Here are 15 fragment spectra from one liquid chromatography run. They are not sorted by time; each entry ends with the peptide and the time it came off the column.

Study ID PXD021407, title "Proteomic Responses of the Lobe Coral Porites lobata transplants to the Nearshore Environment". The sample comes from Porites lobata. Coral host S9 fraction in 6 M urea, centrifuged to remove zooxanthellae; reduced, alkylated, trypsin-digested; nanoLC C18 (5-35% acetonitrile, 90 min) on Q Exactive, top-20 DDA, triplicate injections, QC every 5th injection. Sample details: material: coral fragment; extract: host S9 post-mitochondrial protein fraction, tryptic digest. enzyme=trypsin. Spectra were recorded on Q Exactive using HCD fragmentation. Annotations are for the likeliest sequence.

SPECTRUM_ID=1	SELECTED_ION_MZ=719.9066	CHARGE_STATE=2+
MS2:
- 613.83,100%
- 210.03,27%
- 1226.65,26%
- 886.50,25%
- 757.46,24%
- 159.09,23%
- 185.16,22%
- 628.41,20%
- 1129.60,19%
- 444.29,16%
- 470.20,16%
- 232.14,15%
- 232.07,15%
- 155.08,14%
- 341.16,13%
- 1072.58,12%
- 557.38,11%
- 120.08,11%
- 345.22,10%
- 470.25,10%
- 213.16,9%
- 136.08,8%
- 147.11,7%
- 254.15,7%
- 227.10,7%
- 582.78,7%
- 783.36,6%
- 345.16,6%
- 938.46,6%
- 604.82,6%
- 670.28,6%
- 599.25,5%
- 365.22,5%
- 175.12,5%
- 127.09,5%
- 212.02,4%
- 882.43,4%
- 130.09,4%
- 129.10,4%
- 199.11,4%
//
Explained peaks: 175.12 y1, 232.14 y2, 345.22 y3, 444.29 y4, 557.38 y5, 628.41 y6, 757.46 y7, 886.50 y8, 1072.58 y9, 1129.60 y10, 1226.65 y11, 613.83 y11++, 213.16 b2, 882.43 b8, 604.82 y11-H2O++, 185.16 a2, 127.09 int(PG-CO), 155.08 int(PG), 254.15 int(VPG), 341.16 int(PGW), 470.20 int(PGWE), 599.25 int(PGWEE), 670.28 int(PGWEEA), 159.09 W immonium
Candidates:
  LVPGWEEAIVIGR (almost certain)
Eluted at 73.9 min

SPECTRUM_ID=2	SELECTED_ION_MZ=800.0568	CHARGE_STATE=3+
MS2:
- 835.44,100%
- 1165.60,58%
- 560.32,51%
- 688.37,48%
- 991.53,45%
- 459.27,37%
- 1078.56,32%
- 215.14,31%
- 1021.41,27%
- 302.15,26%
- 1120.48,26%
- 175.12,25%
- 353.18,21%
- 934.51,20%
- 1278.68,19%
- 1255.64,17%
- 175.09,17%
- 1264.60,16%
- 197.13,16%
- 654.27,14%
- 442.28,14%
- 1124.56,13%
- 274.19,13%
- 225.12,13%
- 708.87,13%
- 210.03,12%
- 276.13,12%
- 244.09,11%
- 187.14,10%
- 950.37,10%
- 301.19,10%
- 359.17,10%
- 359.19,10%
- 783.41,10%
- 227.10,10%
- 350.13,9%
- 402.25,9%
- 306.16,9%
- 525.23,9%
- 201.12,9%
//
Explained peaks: 175.12 y1, 274.19 y2, 402.25 y3, 459.27 y4, 560.32 y5, 688.37 y6, 835.44 y7, 934.51 y8, 991.53 y9, 1078.56 y10, 1165.60 y11, 1278.68 y12, 950.37 b8, 1021.41 b9, 1120.48 b10, 225.12 b2-H2O, 353.18 b3-H2O, 525.23 b5-H2O, 654.27 b6-H2O, 215.14 a2, 201.12 int(IS), 244.09 int(QD), 276.13 int(FQ), 350.13 int(GEY)
Candidates:
  EIQDGEYDAVISSGVFQTGQVR (almost certain)
Eluted at 69.0 min

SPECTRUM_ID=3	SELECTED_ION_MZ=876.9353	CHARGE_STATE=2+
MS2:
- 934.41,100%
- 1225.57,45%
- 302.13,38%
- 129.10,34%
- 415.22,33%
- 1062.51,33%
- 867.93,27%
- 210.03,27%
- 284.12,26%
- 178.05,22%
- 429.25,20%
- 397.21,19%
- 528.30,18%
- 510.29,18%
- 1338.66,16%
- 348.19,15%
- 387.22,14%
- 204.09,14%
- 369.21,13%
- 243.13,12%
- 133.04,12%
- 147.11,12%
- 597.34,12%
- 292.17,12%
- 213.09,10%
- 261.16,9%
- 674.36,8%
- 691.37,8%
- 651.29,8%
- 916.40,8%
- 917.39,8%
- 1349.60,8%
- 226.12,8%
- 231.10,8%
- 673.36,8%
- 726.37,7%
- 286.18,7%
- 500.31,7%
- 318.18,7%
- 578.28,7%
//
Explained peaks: 147.11 y1, 261.16 y2, 348.19 y3, 651.29 y6, 934.41 y9, 1062.51 y10, 1225.57 y11, 1338.66 y12, 726.37 y13++, 231.10 b2, 302.13 b3, 415.22 b4, 528.30 b5, 691.37 b6, 129.10 y1-H2O, 916.40 y9-H2O, 917.39 y9-NH3, 213.09 b2-H2O, 284.12 b3-H2O, 397.21 b4-H2O, 510.29 b5-H2O, 673.36 b6-H2O, 387.22 a4, 500.31 a5, 867.93 prec-H2O++, 286.18 int(TAL), 292.17 int(YK)
Candidates:
  ETALLYKPGESSESNK (almost certain)
Eluted at 36.6 min

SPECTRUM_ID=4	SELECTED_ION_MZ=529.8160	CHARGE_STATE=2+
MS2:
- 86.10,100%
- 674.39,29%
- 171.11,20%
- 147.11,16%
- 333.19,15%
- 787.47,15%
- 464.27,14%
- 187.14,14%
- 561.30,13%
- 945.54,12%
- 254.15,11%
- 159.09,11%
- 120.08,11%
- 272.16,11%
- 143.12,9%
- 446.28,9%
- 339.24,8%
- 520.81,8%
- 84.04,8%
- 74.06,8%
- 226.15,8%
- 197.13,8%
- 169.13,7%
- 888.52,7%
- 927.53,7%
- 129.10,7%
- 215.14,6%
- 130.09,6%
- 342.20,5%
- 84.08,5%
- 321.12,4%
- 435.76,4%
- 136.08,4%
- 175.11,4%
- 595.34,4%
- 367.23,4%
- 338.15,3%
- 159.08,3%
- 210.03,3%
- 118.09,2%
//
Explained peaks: 147.11 y1, 333.19 y2, 446.28 y3, 561.30 y4, 674.39 y5, 787.47 y6, 888.52 y7, 945.54 y8, 171.11 b2, 272.16 b3, 129.10 y1-H2O, 130.09 y1-NH3, 435.76 y7-H2O++, 927.53 y8-H2O, 464.27 y8-H2O++, 254.15 b3-H2O, 367.23 b4-H2O, 595.34 b6-H2O, 143.12 a2, 520.81 prec-H2O++, 159.08 int(GT), 187.14 int(TL-CO), 197.13 int(TL-H2O), 215.14 int(TL), 342.20 int(LLD), 74.06 T immonium, 84.08 K-NH3 immonium, 86.10 L/I immonium, 159.09 W immonium
Candidates:
  LGTLLDLWK (almost certain)
Eluted at 82.6 min

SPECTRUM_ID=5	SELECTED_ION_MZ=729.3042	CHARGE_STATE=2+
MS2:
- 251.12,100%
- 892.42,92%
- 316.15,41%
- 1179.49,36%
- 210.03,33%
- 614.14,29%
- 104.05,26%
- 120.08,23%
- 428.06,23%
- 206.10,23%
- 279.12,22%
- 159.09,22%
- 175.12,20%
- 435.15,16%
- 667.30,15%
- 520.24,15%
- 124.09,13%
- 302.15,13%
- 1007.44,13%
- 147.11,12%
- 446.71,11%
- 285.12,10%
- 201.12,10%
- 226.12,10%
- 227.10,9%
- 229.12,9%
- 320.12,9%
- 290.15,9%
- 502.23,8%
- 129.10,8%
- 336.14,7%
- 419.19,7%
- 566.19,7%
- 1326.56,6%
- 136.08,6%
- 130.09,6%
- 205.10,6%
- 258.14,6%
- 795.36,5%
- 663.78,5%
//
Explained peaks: 175.12 y1, 290.15 y2, 419.19 y3, 520.24 y4, 667.30 y5, 795.36 y6, 892.42 y7, 446.71 y7++, 1007.44 y8, 1179.49 y10, 1326.56 y11, 663.78 y11++, 279.12 b2, 336.14 b3, 566.19 b5, 502.23 y4-H2O, 251.12 a2, 205.10 int(FG), 226.12 int(PQ), 320.12 int(FGD), 435.15 int(FGDD), 104.05 M immonium, 120.08 F immonium
Candidates:
  MFGDDPQFTEDR (almost certain)
Eluted at 52.0 min

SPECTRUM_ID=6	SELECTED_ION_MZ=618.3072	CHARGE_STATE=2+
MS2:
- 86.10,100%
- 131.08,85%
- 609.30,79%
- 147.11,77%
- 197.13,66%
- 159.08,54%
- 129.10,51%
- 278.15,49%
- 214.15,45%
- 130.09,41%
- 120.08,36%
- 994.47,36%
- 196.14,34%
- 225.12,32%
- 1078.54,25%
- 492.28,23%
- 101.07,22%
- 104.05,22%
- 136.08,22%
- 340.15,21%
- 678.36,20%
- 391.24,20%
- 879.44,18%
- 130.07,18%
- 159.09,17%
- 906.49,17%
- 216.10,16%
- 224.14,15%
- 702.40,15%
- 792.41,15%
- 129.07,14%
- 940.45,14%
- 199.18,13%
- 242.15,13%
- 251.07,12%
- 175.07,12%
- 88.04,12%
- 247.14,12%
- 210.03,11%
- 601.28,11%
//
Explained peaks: 147.11 y1, 278.15 y2, 391.24 y3, 492.28 y4, 678.36 y5, 792.41 y6, 879.44 y7, 994.47 y8, 242.15 b2, 129.10 y1-H2O, 130.09 y1-NH3, 224.14 b2-H2O, 225.12 b2-NH3, 340.15 b3-NH3, 940.45 b8-H2O, 101.07 a1, 214.15 a2, 609.30 prec-H2O++, 86.10 L/I immonium, 88.04 D immonium, 104.05 M immonium, 159.09 W immonium
Candidates:
  QLDSNWTLMK (almost certain)
Eluted at 59.7 min

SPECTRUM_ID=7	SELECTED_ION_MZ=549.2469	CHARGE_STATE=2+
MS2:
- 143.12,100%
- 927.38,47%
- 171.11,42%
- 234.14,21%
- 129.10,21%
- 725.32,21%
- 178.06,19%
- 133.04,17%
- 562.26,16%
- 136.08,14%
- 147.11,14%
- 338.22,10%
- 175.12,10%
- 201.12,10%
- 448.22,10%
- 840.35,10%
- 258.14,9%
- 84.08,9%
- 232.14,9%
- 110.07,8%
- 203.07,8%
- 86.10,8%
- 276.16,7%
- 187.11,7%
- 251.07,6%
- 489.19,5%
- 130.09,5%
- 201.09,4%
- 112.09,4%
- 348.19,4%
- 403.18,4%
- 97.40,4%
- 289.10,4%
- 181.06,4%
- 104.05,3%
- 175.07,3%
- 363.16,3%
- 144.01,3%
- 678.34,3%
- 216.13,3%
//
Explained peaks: 175.12 y1, 232.14 y2, 448.22 y4, 562.26 y5, 725.32 y6, 363.16 y6++, 840.35 y7, 927.38 y8, 171.11 b2, 258.14 b3, 143.12 a2, 175.07 int(SD-CO), 187.11 int(VS), 203.07 int(SD), 112.09 R-NH3 immonium, 136.08 Y immonium
Candidates:
  AVSDYNSEGR (almost certain)
Eluted at 21.0 min

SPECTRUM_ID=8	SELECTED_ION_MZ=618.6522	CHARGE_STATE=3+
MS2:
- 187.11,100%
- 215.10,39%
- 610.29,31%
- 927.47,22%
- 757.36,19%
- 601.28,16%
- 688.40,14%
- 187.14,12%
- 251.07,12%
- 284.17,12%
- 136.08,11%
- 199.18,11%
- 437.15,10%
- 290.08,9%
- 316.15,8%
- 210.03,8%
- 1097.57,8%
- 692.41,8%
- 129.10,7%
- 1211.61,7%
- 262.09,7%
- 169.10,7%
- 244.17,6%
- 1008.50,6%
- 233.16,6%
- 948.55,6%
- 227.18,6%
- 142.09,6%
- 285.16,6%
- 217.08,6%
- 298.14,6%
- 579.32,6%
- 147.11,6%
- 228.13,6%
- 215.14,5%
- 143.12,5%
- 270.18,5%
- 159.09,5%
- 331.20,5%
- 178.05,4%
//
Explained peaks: 147.11 y1, 284.17 y2, 610.29 y5, 1211.61 y11, 215.10 b2, 757.36 b7, 927.47 b9, 1097.57 b11, 129.10 y1-H2O, 187.11 a2, 187.14 int(TI-CO), 215.14 int(TI), 217.08 int(DT), 228.13 int(IN), 285.16 int(ING), 298.14 int(VDT-H2O), 316.15 int(VDT)
Candidates:
  DVVDTINGLGIFPNDHK (almost certain)
Likely interfering peptide: C[Carbamidomethyl]EFLPFLSPK (2+), giving 244.17 y2, 290.08 b2, 331.20 y3, 437.15 b3, 688.40 y6, 948.55 y8
Eluted at 76.5 min

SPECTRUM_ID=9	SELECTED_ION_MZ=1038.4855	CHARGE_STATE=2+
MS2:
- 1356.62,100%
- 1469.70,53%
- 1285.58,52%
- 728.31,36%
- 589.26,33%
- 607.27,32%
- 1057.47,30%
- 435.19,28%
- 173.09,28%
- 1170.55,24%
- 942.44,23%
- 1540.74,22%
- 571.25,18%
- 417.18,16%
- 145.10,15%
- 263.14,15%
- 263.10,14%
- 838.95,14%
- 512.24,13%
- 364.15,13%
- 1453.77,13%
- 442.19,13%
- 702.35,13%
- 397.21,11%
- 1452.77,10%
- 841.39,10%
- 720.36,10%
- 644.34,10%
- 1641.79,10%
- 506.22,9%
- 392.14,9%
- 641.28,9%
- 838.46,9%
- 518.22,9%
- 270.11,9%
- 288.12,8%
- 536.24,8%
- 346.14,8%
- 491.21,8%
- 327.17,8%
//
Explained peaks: 397.21 y3, 512.24 y4, 641.28 y5, 728.31 y6, 841.39 y7, 942.44 y8, 1057.47 y9, 1170.55 y10, 1285.58 y11, 1356.62 y12, 1469.70 y13, 1540.74 y14, 1641.79 y15, 173.09 b2, 435.19 b4, 536.24 b5, 607.27 b6, 720.36 b7, 417.18 b4-H2O, 518.22 b5-H2O, 589.26 b6-H2O, 702.35 b7-H2O, 145.10 a2, 263.10 int(FD), 270.11 int(DTA-H2O), 288.12 int(DTA), 346.14 int(FDT-H2O), 364.15 int(FDT)
Candidates:
  TAFDTAIADLDTLSEDSYK (highly likely)
  TADFTAIADLDTLSEDSYK (less likely)
Two adjacent residues could be the other way round.
Eluted at 87.2 min

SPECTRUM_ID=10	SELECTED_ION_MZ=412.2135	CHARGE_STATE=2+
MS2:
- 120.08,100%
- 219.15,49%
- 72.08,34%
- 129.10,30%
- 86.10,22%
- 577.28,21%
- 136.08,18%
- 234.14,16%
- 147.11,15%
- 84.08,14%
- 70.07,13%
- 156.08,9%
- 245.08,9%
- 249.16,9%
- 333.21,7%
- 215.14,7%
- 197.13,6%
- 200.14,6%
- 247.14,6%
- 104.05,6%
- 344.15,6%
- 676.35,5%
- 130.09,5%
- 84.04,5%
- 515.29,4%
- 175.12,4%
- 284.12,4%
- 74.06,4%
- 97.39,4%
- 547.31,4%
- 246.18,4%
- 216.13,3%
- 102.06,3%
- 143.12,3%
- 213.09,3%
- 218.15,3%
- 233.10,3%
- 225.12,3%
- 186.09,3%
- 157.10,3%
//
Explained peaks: 147.11 y1, 234.14 y2, 333.21 y3, 577.28 y5, 676.35 y6, 247.14 b2, 129.10 y1-H2O, 130.09 y1-NH3, 216.13 y2-H2O, 219.15 a2, 245.08 int(DE), 344.15 int(VDE), 72.08 V immonium, 84.04 E-H2O immonium, 84.08 K-NH3 immonium, 102.06 E immonium, 120.08 F immonium
Candidates:
  FVDEVSK (almost certain)
Eluted at 27.8 min

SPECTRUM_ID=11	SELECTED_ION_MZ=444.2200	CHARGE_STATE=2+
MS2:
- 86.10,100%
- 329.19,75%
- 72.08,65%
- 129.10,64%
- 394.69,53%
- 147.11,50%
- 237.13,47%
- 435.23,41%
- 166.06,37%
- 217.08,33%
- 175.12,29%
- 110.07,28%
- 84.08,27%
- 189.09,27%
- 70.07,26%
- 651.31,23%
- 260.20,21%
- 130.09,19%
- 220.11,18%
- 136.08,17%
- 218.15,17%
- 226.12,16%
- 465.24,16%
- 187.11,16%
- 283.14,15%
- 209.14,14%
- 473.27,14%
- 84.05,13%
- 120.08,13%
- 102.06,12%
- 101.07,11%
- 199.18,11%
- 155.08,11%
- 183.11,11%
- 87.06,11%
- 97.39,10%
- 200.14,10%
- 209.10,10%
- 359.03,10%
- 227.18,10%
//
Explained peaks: 147.11 y1, 465.24 y4, 651.31 y6, 394.69 y7++, 237.13 b2, 129.10 y1-H2O, 130.09 y1-NH3, 209.14 a2, 72.08 V immonium, 84.08 K-NH3 immonium, 87.06 N immonium, 110.07 H immonium, 120.08 F immonium
Candidates:
  VHADFGNK (highly likely)
Eluted at 21.1 min

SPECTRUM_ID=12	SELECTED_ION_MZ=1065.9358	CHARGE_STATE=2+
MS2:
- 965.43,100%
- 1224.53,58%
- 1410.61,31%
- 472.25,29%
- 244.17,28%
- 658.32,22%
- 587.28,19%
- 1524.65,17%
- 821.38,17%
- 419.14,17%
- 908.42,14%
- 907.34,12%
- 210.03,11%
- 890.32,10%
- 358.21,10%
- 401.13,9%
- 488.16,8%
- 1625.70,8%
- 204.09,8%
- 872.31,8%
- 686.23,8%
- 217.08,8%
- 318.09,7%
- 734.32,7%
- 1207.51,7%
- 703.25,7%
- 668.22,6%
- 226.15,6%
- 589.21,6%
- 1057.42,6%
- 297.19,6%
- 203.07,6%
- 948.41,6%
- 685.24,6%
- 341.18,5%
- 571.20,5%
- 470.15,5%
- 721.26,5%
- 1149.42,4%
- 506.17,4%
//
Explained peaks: 244.17 y2, 358.21 y3, 472.25 y4, 587.28 y5, 658.32 y6, 821.38 y7, 908.42 y8, 965.43 y9, 1224.53 y11, 1410.61 y12, 1524.65 y13, 1625.70 y14, 203.07 b2, 318.09 b3, 419.14 b4, 506.17 b5, 721.26 b7, 907.34 b8, 226.15 y2-H2O, 341.18 y3-NH3, 948.41 y9-NH3, 1207.51 y11-NH3, 401.13 b4-H2O, 488.16 b5-H2O, 589.21 b6-H2O, 703.25 b7-H2O, 890.32 b8-NH3, 1149.42 b10-NH3, 1057.42 prec-NH3++, 217.08 int(DT)
Candidates:
  SDDTSTNWC[Carbamidomethyl]VGSYADNNPK (almost certain)
Eluted at 48.7 min

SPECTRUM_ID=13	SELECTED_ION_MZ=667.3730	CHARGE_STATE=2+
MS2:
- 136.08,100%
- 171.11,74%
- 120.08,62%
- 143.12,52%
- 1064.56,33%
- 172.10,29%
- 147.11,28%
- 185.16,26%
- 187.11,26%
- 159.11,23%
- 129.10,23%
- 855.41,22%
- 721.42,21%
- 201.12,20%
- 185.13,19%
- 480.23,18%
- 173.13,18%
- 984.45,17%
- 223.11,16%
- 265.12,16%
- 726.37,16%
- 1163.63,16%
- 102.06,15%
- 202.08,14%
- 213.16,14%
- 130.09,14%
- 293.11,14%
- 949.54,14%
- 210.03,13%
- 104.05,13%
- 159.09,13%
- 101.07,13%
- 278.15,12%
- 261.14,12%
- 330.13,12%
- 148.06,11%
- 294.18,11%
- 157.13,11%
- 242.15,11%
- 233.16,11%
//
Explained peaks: 147.11 y1, 294.18 y2, 721.42 y6, 949.54 y8, 1064.56 y9, 1163.63 y10, 171.11 b2, 129.10 y1-H2O, 130.09 y1-NH3, 143.12 a2, 330.13 int(VDD), 120.08 F immonium
Candidates:
  VAVDDLSLNIFK (almost certain)
Eluted at 76.5 min

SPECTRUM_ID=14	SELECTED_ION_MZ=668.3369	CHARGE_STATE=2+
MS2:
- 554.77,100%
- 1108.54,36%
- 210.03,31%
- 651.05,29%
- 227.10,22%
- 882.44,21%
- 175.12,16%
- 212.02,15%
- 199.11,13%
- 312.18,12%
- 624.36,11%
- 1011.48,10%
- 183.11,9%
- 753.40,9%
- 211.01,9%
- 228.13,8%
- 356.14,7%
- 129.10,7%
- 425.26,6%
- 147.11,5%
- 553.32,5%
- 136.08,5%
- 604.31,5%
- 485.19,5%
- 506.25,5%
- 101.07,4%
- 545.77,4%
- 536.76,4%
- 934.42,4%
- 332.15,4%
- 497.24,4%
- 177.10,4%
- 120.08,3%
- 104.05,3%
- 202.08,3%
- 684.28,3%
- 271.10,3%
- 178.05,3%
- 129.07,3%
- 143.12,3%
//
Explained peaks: 175.12 y1, 312.18 y2, 425.26 y3, 553.32 y4, 624.36 y5, 753.40 y6, 882.44 y7, 1011.48 y8, 506.25 y8++, 1108.54 y9, 554.77 y9++, 604.31 y10++, 129.07 b2, 228.13 b3, 497.24 y8-H2O++, 545.77 y9-H2O++, 101.07 a2, 199.11 int(PE-CO), 227.10 int(PE), 356.14 int(PEE), 485.19 int(PEEE), 684.28 int(PEEEAQ)
Candidates:
  GAVPEEEAQIHR (almost certain)
Eluted at 30.5 min

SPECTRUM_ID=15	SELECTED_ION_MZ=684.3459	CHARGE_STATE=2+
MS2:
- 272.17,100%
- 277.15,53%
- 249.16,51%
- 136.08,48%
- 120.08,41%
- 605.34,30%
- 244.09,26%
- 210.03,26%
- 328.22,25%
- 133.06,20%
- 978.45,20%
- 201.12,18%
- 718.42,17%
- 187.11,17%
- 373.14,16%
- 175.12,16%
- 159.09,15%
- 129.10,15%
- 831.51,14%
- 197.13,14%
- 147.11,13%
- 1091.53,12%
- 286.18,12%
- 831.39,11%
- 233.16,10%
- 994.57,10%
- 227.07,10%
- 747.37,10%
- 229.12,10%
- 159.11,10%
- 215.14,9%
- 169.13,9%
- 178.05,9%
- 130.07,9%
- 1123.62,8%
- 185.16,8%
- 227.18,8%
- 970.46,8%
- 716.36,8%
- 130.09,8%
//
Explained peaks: 175.12 y1, 272.17 y2, 716.36 y6, 831.39 y7, 978.45 y8, 1091.53 y9, 277.15 b2, 249.16 a2, 201.12 int(VE-CO), 229.12 int(VE), 120.08 F immonium, 136.08 Y immonium
Candidates:
  IYIFDVETDPR (almost certain)
Eluted at 67.8 min